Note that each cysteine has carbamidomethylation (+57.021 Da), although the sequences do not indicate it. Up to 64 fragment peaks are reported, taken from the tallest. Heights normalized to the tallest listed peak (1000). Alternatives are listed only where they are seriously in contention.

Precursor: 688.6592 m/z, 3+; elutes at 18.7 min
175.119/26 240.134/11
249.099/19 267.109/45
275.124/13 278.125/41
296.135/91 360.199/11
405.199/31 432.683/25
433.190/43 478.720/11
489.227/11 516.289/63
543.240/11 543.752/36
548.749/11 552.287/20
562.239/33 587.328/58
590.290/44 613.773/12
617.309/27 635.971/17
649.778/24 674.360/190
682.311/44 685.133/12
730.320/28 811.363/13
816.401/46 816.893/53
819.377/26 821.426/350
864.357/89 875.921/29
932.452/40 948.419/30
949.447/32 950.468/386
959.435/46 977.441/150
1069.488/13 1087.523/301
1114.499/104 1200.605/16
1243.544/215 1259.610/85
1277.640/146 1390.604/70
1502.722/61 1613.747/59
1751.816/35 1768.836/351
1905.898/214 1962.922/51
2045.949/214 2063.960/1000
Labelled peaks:
  2063.960 precursor
  950.468 y9
  1768.836 y16
  821.426 y8
  1087.523 y10
  1243.544 b11
  1905.898 y17
  674.360 y7
  977.441 b9
  1114.499 b10
  296.135 b3
  864.357 b8
  1390.604 b12
  516.289 y5
  1502.722 y14
  1613.747 y15-H2O
  587.328 y6
  1962.922 y18
  959.435 b9-H2O
  816.401 y15²⁺
  267.109 internal-HE
  433.190 b4
  278.125 b3-H2O
  932.452 y9-H2O
  1751.816 y16-NH3
  562.239 b5
  949.447 a9
  405.199 a4
  875.921 y16-H2O²⁺
  730.320 b13-H2O²⁺
  175.119 y1
  432.683 b8²⁺
  249.099 internal-HE-H2O
  635.971 y17³⁺
  1200.605 y11
  275.124 internal-HH
  613.773 b11-NH3²⁺
  360.199 y3
  489.227 b9²⁺
  548.749 b10-H2O²⁺
Assignment: TGHHETSNIHEFSAGVANR
Estimated confidence: very strong
Runners-up: n/a
Mods: none; Intensity explained: 84%; Specificity: one end was not made by the enzyme; Order not shown by the fragments: T6-N8, G15-V16, A17-N18

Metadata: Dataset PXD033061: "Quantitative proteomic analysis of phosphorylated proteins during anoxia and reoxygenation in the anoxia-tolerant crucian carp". The sample was prepared from Carassius carassius. The digesting enzyme was trypsin. Mass spectrometer used: Q Exactive.